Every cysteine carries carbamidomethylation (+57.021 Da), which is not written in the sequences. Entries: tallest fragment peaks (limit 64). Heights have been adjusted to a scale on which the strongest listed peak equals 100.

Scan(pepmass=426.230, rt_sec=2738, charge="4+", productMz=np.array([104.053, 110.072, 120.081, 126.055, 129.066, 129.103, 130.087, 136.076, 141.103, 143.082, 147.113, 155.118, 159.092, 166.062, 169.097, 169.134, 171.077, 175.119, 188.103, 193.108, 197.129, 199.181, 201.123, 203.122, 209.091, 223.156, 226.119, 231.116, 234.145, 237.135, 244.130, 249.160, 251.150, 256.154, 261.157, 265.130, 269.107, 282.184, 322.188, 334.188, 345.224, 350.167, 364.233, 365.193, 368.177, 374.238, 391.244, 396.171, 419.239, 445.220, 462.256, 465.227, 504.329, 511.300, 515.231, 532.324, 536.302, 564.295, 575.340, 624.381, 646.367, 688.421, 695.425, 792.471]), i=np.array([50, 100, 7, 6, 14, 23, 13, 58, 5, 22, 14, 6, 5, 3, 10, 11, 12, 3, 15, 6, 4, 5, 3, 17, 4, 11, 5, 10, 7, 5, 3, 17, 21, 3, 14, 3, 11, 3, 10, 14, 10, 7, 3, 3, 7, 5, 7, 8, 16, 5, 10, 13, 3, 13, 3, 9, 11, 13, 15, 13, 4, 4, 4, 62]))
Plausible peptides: {"NTPVHMVMPALHLNK": "99%"}
Calculated mass: 1700.8855 Da
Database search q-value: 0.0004
Precursor neutral mass: 1700.891 Da
Interpreted peaks:
mz,ion
104.05,Imm-M
110.07,Imm-H
129.10,y1-H2O
130.09,y1-NH3
147.11,y1
188.10,a2
244.13,y2-NH3
256.15,y4²⁺
261.16,y2
322.19,internal ALH
334.19,internal PVH
364.23,internal LHL
365.19,internal HLN
368.18,internal VHM
374.24,y3
419.24,internal PALH
462.26,y8²⁺
465.23,internal PVHM
511.30,y4
532.32,internal PALHL
564.30,internal PVHMV
624.38,y5
646.37,internal PALHLN
695.43,y6
792.47,y7

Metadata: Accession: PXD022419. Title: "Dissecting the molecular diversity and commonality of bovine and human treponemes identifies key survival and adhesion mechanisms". Experimental condition: organism: Treponema pedis; material: cell pellet. Digestion: trypsin. The mass spectrometer used for acquisition was Q Exactive.